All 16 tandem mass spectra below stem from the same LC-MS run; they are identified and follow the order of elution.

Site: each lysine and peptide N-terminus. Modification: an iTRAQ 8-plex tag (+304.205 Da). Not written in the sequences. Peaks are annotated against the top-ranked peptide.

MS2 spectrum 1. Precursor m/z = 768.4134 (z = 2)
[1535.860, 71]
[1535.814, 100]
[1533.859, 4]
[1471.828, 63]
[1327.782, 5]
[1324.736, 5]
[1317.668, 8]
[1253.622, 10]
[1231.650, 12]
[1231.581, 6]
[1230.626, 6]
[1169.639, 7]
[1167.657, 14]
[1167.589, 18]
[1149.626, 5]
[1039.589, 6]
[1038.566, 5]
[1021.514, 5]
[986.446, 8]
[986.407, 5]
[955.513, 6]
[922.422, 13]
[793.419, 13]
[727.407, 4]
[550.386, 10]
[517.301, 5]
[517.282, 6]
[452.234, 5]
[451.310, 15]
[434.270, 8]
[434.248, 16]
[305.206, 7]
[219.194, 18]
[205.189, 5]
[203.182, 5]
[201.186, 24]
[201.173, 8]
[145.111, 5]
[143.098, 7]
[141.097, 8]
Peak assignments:
- cleaved tag, 305.206
- b1, 434.248
- y1-NH3, 434.270
- y1, 451.310
- b2-CH4SO, 517.282
- y2, 550.386
- b5-CH4SO, 922.422
- y5, 955.513
- b5, 986.446
- y6-CH4SO, 1038.566
- parent, 1535.814
Peptide call: EM(ox)FEEVK (0.90)

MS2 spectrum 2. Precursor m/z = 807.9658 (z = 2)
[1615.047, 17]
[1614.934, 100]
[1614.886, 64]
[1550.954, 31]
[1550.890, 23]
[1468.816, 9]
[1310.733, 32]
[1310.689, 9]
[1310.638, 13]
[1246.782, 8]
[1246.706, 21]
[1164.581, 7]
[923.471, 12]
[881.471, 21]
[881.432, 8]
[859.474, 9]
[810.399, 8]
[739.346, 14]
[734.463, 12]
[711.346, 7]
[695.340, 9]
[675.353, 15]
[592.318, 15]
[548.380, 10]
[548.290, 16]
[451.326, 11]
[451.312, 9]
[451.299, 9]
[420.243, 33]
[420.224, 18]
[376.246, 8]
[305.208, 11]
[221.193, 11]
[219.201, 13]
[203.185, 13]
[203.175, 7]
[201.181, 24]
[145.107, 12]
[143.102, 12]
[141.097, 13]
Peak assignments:
- cleaved tag, 305.208
- b1, 420.243
- y1, 451.312
- b3, 592.318
- b4-CH4SO, 675.353
- b4, 739.346
- b5, 810.399
- b6-CH4SO, 859.474
- b6, 923.471
- b8, 1164.581
- parent, 1614.934
Peptide call: DTAM(ox)ALLQK (0.90); DQYGIPSVK (0.05)

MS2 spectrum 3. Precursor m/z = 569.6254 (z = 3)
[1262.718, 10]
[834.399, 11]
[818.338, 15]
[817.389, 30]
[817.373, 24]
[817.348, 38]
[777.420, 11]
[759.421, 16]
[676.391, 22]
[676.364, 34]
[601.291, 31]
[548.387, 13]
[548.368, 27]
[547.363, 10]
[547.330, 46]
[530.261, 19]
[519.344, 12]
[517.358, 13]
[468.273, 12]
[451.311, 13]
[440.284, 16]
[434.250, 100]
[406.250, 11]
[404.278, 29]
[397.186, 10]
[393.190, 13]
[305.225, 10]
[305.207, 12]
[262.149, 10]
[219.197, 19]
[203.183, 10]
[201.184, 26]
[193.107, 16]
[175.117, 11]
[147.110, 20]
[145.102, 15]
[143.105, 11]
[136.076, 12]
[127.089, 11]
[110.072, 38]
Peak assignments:
- imm(H), 110.072
- y1, 175.117
- y2, 262.149
- cleaved tag, 305.207
- y3, 393.190
- a1, 406.250
- b1, 434.250
- a2, 519.344
- y4, 530.261
- b2, 547.330
- y5, 601.291
- b3, 676.391
- b4-H2O, 759.421
- b4, 777.420
- y7, 817.373
Peptide call: ELETISEAHMSR (0.99)

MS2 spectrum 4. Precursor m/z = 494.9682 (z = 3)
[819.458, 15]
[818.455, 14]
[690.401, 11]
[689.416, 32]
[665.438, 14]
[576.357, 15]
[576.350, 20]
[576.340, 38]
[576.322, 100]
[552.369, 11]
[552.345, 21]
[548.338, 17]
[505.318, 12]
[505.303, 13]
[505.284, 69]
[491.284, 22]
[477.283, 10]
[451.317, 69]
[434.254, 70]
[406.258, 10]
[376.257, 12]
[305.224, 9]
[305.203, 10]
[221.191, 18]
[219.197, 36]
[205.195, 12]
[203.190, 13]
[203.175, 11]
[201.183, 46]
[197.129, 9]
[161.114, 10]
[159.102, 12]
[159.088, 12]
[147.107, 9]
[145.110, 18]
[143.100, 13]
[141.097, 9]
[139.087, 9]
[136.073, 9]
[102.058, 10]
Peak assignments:
- imm(E), 102.058
- a1, 406.258
- b1, 434.254
- y1, 451.317
- a2, 477.283
- b2, 505.284
- a3, 548.338
- y2, 552.369
- b3, 576.322
- y3, 665.438
- b4, 689.416
- b5, 818.455
Peptide call: EAALELTK (0.99)

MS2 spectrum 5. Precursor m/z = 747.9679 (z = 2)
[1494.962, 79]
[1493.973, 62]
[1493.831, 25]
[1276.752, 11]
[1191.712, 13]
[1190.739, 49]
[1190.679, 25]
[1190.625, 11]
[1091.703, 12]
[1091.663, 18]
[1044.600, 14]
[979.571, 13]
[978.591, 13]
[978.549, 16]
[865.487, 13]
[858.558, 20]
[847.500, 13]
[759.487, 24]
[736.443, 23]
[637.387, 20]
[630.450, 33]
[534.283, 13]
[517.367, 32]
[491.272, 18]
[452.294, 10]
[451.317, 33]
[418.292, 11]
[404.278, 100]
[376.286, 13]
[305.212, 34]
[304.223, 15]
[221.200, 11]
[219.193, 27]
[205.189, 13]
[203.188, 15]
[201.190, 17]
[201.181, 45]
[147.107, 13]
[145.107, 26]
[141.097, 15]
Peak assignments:
- cleaved tag, 305.212
- a1, 376.286
- b1, 404.278
- y1, 451.317
- b2, 517.367
- b3, 630.450
- y3, 637.387
- y4, 736.443
- b4, 759.487
- y5-H2O, 847.500
- b5, 858.558
- y5, 865.487
- y6, 978.591
- b7, 1044.600
- y7, 1091.663
Peptide call: VIIEVGEK (0.99)

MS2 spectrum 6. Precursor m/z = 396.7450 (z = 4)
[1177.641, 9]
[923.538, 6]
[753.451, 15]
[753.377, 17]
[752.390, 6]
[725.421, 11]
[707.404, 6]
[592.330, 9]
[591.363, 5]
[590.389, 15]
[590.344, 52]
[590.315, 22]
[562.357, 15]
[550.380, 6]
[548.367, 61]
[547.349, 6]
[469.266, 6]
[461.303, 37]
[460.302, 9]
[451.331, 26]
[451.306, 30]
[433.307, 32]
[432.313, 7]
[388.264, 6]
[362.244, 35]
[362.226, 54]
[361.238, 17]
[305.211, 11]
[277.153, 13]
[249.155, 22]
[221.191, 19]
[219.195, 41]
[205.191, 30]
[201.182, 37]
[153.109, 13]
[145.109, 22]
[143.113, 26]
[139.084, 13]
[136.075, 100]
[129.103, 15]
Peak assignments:
- imm(Y), 136.075
- int. YI, 277.153
- cleaved tag, 305.211
- b1, 362.226
- a2, 433.307
- y1, 451.331
- b2, 461.303
- y2, 548.367
- y7++, 562.357
- b3, 590.344
- b6, 923.538
Peptide call: GVEYIGIPK (0.99)

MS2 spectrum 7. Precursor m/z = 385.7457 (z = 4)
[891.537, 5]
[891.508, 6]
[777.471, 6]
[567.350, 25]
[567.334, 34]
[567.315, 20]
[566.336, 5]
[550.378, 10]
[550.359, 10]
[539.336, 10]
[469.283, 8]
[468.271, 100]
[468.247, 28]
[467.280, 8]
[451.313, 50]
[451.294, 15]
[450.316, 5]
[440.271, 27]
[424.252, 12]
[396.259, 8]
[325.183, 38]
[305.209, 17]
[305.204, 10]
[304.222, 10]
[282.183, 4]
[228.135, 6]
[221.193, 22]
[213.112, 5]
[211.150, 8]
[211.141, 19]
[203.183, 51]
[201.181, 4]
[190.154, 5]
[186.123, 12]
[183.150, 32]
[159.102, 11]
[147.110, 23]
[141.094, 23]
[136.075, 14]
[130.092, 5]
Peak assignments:
- imm(Y), 136.075
- cleaved tag, 305.209
- int. PLN, 325.183
- int. VPLN, 424.252
- a1, 440.271
- y1, 451.313
- b1, 468.271
- a2, 539.336
- y2, 550.378
- b2, 567.350
- b4, 777.471
- b5, 891.508
Peptide call: YVPLNVVK (0.99)

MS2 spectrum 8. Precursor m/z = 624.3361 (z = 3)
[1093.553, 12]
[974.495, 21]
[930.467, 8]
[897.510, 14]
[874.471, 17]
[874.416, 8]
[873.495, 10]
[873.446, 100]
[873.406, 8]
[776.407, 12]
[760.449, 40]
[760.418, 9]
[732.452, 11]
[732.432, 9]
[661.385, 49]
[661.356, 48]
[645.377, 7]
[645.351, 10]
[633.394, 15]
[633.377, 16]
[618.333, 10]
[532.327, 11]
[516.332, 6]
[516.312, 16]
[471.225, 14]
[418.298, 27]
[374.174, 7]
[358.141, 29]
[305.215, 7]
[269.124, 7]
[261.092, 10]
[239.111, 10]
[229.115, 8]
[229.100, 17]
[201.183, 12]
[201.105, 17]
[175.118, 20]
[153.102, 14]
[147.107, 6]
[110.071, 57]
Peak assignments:
- imm(H), 110.071
- y1, 175.118
- int. PM-CO, 201.105
- int. PM, 229.100
- int. EV, 229.115
- int. HT, 239.111
- int. ME, 261.092
- cleaved tag, 305.215
- int. PME, 358.141
- int. MEI, 374.174
- b1, 418.298
- int. PMEI, 471.225
- y4, 516.312
- parent-H2O+++, 618.333
- a4, 633.394
- y5, 645.351
- b4, 661.385
- a5, 732.452
- b5, 760.449
- y6, 776.407
- y7, 873.446
- b6, 897.510
- y8, 974.495
- y9-H2O, 1093.553
Peptide call: IGGEVHTPMEIVER (0.99)

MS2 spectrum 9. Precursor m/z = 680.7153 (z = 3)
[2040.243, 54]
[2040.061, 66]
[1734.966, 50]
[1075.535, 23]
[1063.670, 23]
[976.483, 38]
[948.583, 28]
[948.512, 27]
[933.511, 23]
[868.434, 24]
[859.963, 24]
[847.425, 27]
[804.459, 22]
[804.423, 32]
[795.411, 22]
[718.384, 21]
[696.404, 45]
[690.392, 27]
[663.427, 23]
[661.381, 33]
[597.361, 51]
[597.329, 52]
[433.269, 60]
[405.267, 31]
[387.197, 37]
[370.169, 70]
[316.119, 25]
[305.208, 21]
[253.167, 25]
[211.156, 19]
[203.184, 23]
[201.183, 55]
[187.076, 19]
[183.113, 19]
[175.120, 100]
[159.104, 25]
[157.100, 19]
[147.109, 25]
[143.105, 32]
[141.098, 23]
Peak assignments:
- y1, 175.120
- cleaved tag, 305.208
- y3-NH3, 370.169
- y3, 387.197
- a1, 405.267
- b1, 433.269
- y5, 597.329
- y10++, 597.361
- b3, 661.381
- y12++, 690.392
- y6, 696.404
- b4, 718.384
- y14-H2O++, 795.411
- y14++, 804.459
- b5, 847.425
- b14++, 933.511
- y8-NH3, 948.583
- b6, 976.483
- b7, 1075.535
Peptide call: QVEGEEVIRVPLPDR (0.99)

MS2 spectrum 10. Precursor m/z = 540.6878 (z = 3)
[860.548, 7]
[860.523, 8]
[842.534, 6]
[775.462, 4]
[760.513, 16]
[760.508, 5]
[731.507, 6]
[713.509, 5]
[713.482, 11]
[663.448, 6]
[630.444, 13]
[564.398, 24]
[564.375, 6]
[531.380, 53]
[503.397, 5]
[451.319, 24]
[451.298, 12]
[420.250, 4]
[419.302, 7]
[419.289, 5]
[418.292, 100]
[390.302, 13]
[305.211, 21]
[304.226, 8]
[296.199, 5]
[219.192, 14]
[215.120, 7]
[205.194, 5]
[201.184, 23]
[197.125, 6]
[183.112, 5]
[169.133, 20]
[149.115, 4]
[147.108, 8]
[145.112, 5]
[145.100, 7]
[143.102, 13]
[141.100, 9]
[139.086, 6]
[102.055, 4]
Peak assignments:
- imm(E), 102.055
- int. PV-CO, 169.133
- int. PV, 197.125
- cleaved tag, 305.211
- a1, 390.302
- b1, 418.292
- b1 M+1, 419.289
- b1 M+1, 419.302
- y1, 451.319
- a2, 503.397
- b2, 531.380
- y2, 564.398
- b3, 630.444
- y3, 663.448
- b4-H2O, 713.482
- b4, 731.507
- y4, 760.513
- b5-H2O, 842.534
- b5, 860.548
Peptide call: IIVTEPVLK (0.99)

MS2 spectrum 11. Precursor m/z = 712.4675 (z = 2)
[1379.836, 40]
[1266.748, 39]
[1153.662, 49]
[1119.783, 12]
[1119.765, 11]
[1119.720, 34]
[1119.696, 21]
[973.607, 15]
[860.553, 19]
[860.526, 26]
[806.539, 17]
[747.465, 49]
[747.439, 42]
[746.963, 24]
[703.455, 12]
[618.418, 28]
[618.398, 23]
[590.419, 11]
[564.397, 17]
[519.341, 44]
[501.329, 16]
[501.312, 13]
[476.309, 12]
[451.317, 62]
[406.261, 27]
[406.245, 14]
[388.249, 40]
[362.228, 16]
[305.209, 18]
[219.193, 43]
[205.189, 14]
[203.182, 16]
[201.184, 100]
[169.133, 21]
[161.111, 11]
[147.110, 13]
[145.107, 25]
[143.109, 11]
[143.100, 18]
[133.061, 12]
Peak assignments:
- cleaved tag, 305.209
- b1, 406.261
- y1, 451.317
- b2-H2O, 501.329
- b2, 519.341
- y2, 564.397
- a3, 590.419
- b3, 618.418
- parent-H2O++, 703.455
- b4, 747.465
- y4, 806.539
- b5, 860.526
- b6, 973.607
Peptide call: TLVELIK (0.99)

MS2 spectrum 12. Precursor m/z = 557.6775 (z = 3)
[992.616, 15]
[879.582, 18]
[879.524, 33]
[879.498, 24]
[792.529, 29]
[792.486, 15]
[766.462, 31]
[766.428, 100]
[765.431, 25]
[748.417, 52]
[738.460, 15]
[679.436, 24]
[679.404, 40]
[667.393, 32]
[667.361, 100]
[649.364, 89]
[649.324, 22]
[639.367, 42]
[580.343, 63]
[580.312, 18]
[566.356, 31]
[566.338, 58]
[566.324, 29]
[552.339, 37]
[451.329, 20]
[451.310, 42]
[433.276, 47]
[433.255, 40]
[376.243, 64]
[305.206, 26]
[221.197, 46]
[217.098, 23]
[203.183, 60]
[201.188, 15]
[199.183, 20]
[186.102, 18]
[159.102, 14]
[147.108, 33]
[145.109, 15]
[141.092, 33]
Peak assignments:
- b1, 376.243
- b2, 433.276
- y1, 451.310
- a3, 552.339
- y2, 566.338
- b3, 580.343
- y9-H2O++, 639.367
- b4-H2O, 649.364
- b4, 667.361
- y3, 679.436
- b5-H2O, 748.417
- b5, 766.428
- y4, 792.529
- b6, 879.524
- b7, 992.616
Peptide call: AGFSVLLIDK (0.99)

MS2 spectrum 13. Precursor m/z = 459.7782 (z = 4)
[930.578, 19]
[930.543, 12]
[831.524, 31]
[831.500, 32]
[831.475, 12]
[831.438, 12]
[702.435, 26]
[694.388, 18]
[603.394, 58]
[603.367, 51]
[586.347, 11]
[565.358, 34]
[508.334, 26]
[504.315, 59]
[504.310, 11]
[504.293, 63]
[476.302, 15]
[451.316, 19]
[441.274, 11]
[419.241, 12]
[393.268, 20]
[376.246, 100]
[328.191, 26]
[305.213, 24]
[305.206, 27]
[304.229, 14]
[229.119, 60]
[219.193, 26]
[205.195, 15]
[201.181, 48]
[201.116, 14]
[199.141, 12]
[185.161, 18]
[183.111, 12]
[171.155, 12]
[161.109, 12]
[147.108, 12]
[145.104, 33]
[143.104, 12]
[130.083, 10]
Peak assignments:
- cleaved tag, 305.206
- b1, 376.246
- y1, 451.316
- a2, 476.302
- b2, 504.310
- y2, 508.334
- y3, 565.358
- b3-NH3, 586.347
- b3, 603.367
- y4, 694.388
- b4, 702.435
- b5, 831.500
- b6, 930.543
Peptide call: AQVVEVLVEGGK (0.99)

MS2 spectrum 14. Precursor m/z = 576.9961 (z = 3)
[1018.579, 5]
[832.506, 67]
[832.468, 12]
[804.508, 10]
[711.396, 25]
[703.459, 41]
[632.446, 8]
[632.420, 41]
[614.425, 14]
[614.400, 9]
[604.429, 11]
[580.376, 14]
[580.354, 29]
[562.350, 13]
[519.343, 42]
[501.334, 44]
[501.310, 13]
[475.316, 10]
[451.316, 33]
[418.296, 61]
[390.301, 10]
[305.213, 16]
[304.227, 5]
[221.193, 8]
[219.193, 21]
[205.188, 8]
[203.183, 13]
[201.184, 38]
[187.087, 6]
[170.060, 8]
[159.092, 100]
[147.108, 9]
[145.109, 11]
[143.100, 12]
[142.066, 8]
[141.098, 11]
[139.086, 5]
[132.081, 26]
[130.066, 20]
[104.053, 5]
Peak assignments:
- imm(M), 104.053
- imm(W), 159.092
- cleaved tag, 305.213
- a1, 390.301
- b1, 418.296
- y1, 451.316
- b2-H2O, 501.334
- b2, 519.343
- y2-H2O, 562.350
- y2, 580.354
- a3, 604.429
- b3-H2O, 614.425
- b3, 632.420
- b4, 703.459
- y3, 711.396
- a5, 804.508
- b5, 832.506
- b6, 1018.579
Peptide call: LTLAEWMEK (0.99)

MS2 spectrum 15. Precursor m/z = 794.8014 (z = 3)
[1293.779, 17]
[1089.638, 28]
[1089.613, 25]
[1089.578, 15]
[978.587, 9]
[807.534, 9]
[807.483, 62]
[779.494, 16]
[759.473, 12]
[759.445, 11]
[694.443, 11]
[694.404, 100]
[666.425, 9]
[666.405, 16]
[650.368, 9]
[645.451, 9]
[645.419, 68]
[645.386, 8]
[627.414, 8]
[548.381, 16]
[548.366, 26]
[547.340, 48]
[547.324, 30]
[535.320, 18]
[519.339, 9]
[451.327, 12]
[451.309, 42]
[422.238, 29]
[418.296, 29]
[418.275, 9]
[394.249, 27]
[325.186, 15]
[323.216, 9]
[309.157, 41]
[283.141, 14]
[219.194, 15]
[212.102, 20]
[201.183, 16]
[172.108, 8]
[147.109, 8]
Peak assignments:
- int. PN, 212.102
- int. PGQ, 283.141
- int. PPN, 309.157
- y3++, 323.216
- int. PNL, 325.186
- b1, 418.296
- int. PPNL, 422.238
- y1, 451.327
- a2, 519.339
- int. PPNLL, 535.320
- b2, 547.340
- y2, 548.366
- y3-H2O, 627.414
- y3, 645.419
- a3, 666.405
- b3, 694.404
- y4, 759.473
- a4, 779.494
- b4, 807.483
- b7, 1089.613
- y9, 1293.779
Peptide call: LEFIPGQPPNLLNPPK (0.99)

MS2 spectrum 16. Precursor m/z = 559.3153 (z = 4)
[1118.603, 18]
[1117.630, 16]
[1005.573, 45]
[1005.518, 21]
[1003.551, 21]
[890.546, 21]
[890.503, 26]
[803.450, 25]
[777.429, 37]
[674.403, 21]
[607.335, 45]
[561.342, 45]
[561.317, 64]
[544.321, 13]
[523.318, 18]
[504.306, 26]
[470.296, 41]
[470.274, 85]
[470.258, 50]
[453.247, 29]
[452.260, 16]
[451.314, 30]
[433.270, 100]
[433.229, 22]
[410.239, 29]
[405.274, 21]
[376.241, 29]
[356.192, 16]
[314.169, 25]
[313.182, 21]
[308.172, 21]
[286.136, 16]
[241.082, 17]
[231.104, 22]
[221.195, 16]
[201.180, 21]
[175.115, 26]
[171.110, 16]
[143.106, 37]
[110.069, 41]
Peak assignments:
- imm(H), 110.069
- int. GI, 171.110
- y1, 175.115
- int. DIG, 286.136
- int. GLH, 308.172
- int. EAI, 314.169
- y3-NH3, 356.192
- a1, 405.274
- b1, 433.270
- y4-H2O, 452.260
- y4-NH3, 453.247
- y4, 470.274
- b2, 504.306
- b3-NH3, 544.321
- b3, 561.342
- y5, 607.335
- b4, 674.403
- y7, 777.429
- b5, 803.450
- y8, 890.503
- b7, 1003.551
- y9, 1005.573
- parent++, 1117.630
- y10, 1118.603
Peptide call: QAGIEEAILDIGLHPPTR (0.99)

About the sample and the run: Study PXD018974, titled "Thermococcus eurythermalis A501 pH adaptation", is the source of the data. The biological material was derived from Thermococcus eurythermalis. The proteome of the piezophilic hyperthermophilic archaeon Thermococcus eurythermalis A501 was profiled to study cross-stress adaptation. This dataset covers pH adaptation: cells grown at low pH (pH 4) or high pH (pH 9), compared with optimal conditions (85°C, pH 7, 2.3% NaCl), with four replicate cultures per condition quantified by 8-plex iTRAQ. The sample: strain: A501; material: cells; medium: Thermococcales rich medium; time: mid-exponential phase; mixed conditions: pH 4, pH 7 (control), pH 9; genome: CP008887-CP008888. The proteins had been digested by trypsin. Acquisition was done on TripleTOF 5600.